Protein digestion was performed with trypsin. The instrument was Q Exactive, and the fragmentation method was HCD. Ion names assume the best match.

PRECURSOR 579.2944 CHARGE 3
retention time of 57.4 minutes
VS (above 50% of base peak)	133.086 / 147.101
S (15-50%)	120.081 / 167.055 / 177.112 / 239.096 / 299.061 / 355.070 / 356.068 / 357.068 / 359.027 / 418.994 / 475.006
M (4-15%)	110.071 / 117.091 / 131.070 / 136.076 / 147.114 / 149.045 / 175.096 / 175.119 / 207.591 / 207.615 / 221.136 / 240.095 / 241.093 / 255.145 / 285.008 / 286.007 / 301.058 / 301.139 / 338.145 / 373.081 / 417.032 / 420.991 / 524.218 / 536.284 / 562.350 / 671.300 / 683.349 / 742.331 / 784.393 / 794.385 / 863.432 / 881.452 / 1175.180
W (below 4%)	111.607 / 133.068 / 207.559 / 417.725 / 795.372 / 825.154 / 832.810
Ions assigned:
- y1 +R, 175.119
- y4 +YTP, 536.284
- y5 +F, 683.349
- y6 +T, 784.393
- y7 +P, 881.452
- b3 +EAH, 338.145
- b4 +W, 524.218
- b5 +F, 671.300
- b6 +A, 742.331
- y2-NH3, 255.145
- y7-H2O, 863.432
- Imm-H, 110.071
- Imm-F, 120.081
- Imm-Y, 136.076
Likeliest peptide: EAHWFALPTFYTPR (0.90)
Molecular formula: C85H114N20O20
Calculated monoisotopic mass: 1734.8518 Da
Intensity explained: 15%
Cleavages seen: 9 of 13
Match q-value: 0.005
Precursor neutral mass: 1734.861 Da